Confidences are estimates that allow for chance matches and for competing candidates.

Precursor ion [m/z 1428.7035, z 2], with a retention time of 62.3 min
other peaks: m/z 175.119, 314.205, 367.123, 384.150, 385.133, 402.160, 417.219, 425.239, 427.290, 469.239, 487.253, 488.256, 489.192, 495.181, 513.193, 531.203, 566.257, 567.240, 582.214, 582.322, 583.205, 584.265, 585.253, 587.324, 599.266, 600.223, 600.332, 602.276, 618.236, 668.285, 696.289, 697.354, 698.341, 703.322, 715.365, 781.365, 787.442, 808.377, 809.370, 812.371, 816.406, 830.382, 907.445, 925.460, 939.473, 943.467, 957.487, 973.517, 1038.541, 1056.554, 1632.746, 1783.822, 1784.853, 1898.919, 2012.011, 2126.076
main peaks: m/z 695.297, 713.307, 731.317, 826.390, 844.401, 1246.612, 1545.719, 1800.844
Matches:
  EDGTQSLIIVPASPSDSGEWTVVAQNR (prob. 99%)
PTMs: none
Elemental formula: C122H194N34O45
Explained intensity: 72%
Bonds covered: 15 of 26
Taxon: Mus musculus
Measured neutral mass: 2855.392 Da
Residues the ladder does not order: E1-Q5, P11-A12, P14-D16, S17-E19, T21-V22, Q25-N26
Ions assigned:
m/z 175.119: y1+ +R
m/z 417.219: y3+ +QN
m/z 488.256: y4+ +A
m/z 587.324: y5+ +V
m/z 787.442: y7+ +TV
m/z 973.517: y8+ +W
m/z 1246.612: y11+ +SGE
m/z 1545.719: y14+ +PSD
m/z 1632.746: y15+ +S
m/z 1800.844: y17+ +PA
m/z 2126.076: y20+ +IIV
m/z 531.203: b5+
m/z 618.236: b6+ +S
m/z 731.317: b7+ +L
m/z 844.401: b8+ +I
m/z 957.487: b9+ +I
m/z 1056.554: b10+ +V
m/z 1783.822: y17-NH3+
m/z 385.133: b4-H2O+
m/z 513.193: b5-H2O+
m/z 600.223: b6-H2O+
m/z 713.307: b7-H2O+
m/z 826.390: b8-H2O+
m/z 939.473: b9-H2O+
m/z 1038.541: b10-H2O+
m/z 703.322: a7+
m/z 816.406: a8+
m/z 314.205: internal SLI
m/z 402.160: internal DGTQ
m/z 427.290: internal SLII

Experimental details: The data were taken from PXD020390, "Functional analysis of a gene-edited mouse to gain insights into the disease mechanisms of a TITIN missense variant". The sample was sourced from Mus musculus. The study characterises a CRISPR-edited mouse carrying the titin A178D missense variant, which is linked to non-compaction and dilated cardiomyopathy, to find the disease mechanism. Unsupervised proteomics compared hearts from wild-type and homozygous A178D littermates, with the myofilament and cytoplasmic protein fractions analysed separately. Sample conditions: material: heart. Digestion of the proteins employed trypsin. The experiment used Q Exactive as its mass spectrometer.